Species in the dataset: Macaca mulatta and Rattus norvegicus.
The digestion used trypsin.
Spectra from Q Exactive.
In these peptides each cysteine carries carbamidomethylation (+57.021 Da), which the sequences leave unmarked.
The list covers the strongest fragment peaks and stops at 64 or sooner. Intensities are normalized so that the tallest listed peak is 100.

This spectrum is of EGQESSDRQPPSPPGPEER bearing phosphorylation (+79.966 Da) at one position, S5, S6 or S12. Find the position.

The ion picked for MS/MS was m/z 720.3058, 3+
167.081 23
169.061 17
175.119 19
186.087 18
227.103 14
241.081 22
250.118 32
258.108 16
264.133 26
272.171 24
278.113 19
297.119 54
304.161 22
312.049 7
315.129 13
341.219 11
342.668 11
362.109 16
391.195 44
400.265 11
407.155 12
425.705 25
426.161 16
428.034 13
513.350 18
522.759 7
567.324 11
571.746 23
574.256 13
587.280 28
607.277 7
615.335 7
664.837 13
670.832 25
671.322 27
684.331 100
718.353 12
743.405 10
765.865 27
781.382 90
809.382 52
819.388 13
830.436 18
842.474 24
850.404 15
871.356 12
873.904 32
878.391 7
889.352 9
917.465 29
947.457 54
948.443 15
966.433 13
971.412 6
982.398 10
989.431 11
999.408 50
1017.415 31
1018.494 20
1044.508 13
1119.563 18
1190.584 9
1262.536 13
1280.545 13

The assignment to S12 agrees with y10²⁺ at 571.746 and b9 at 1017.415, while the assignment to S6 does not. The site that agrees with y10²⁺ at 571.746 and b9 at 1017.415 is S12 and not S5. Site = S12; peptide = EGQESSDRQPPS(ph)PPGPEER.

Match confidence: 99%
Peak labels: b2-H2O = 169.061, y1 = 175.119, internal GQ = 186.087, internal PE = 227.103, internal QE = 258.108, b3-H2O = 297.119, y2 = 304.161, b3 = 315.129, y6²⁺ = 342.668, internal PPS(ph) = 362.109, y7²⁺ = 391.195, y8-H3PO4²⁺ = 425.705, b4-H2O = 426.161, y10-H3PO4²⁺ = 522.759, y10²⁺ = 571.746, y5 = 587.280, y12-H3PO4²⁺ = 664.837, y6 = 684.331, y14-H3PO4²⁺ = 765.865, y7 = 781.382, y15-H3PO4²⁺ = 809.382, y8-H3PO4 = 850.404, b8-H2O = 871.356, y16-H3PO4²⁺ = 873.904, y9-H3PO4 = 947.457, a9 = 989.431, b9-H2O = 999.408, b9 = 1017.415, y10-H3PO4 = 1044.508, b12-H3PO4 = 1280.545